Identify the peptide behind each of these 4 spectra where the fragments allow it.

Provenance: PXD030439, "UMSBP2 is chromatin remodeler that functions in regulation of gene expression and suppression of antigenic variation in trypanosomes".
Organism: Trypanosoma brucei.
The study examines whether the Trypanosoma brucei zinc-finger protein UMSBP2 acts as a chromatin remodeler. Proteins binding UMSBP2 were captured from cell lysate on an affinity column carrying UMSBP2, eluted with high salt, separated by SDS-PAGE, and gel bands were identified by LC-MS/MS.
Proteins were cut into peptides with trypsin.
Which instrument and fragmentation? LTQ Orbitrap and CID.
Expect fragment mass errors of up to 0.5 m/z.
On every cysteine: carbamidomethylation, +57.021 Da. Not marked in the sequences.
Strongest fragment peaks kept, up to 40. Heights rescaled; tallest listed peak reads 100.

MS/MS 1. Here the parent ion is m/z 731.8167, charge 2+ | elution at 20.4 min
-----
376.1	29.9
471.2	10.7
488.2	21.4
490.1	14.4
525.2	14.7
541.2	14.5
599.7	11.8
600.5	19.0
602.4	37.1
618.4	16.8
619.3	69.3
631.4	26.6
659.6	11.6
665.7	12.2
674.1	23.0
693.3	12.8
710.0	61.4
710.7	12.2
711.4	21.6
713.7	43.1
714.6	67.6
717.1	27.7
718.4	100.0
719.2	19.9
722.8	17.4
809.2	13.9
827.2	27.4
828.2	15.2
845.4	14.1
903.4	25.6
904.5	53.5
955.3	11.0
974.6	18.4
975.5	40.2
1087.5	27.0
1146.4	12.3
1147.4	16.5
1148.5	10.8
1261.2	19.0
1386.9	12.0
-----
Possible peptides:
#1 SNNGDAWVQDGN(deam)GK [0.80]
#2 other [0.20]
Interpreted peaks: y4 (376.1), y6 (619.3), y7 (718.4), y8 (904.5), y9 (975.5), y11 (1147.4), y12++ (631.4), b5 (488.2), b10 (1087.5), b5-NH3 (471.2), b6-H2O (541.2), b9-NH3 (955.3), precursor-H2O++ (722.8), y7 isotope (719.2), y11 isotope (1148.5)

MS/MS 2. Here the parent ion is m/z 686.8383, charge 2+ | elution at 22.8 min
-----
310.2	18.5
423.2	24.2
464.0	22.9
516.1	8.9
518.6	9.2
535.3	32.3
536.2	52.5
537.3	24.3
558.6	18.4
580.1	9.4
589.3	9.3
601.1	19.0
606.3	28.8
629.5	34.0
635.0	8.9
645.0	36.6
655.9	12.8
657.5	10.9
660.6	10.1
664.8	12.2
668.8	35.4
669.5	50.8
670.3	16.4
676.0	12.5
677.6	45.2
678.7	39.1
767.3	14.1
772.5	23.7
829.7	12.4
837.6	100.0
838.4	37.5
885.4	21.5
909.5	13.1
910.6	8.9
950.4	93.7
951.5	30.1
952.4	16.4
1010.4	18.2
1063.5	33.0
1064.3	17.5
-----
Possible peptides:
#1 N(deam)GHLLCAAATSTR [0.98]
Error: +4.0 ppm | Residues the ladder does not order: C6-A7, S11-R13
Interpreted peaks: y5 (535.3), y6 (606.3), y8 (837.6), y9 (950.4), y10 (1063.5), y11++ (601.1), y12++ (629.5), b3 (310.2), b4 (423.2), b5 (536.2), b7 (767.3), b9 (909.5), b10 (1010.4), y6-NH3 (589.3), precursor-H2O++ (677.6), b5 isotope (537.3), b9 isotope (910.6), y9 isotope (951.5)

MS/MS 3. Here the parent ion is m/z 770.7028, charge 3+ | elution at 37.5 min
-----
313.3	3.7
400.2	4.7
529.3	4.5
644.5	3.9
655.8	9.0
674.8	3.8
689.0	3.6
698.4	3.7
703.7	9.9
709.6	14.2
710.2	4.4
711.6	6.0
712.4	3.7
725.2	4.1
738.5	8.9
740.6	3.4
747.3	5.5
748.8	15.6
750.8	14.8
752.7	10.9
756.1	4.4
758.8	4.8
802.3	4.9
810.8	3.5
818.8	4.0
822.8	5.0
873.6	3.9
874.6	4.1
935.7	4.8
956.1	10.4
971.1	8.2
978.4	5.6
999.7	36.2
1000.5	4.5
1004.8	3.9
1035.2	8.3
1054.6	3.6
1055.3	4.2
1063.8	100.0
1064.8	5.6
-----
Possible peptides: no reliable match

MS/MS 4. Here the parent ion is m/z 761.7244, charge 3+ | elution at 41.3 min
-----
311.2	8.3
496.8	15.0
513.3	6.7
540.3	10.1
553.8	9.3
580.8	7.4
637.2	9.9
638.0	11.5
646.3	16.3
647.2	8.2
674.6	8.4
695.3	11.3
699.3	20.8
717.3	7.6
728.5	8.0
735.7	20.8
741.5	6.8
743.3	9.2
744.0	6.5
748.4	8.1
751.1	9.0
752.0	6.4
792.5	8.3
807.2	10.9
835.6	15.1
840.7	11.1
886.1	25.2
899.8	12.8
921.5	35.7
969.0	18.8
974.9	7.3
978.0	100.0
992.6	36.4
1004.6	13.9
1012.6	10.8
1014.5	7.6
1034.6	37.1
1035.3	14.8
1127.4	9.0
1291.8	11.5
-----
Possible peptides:
#1 NTIIATGSEPTALPFLPFDEK, carrying a sodium ion in place of a proton (+21.982 Da) at an undetermined site [0.40]
#2 other [0.60]
Interpreted peaks: y6 (748.4), y8 (992.6), y8++ (496.8), y14++ (807.2), y15++ (835.6), y16++ (886.1), y17++ (921.5), y18++ (978.0), y19++ (1034.6), b5 (513.3), b13 (1291.8), b13++ (646.3), b14++ (695.3), b19++ (1004.6), y18-H2O++ (969.0), b3-H2O (311.2), b8-NH3 (741.5), b12-H2O++ (580.8)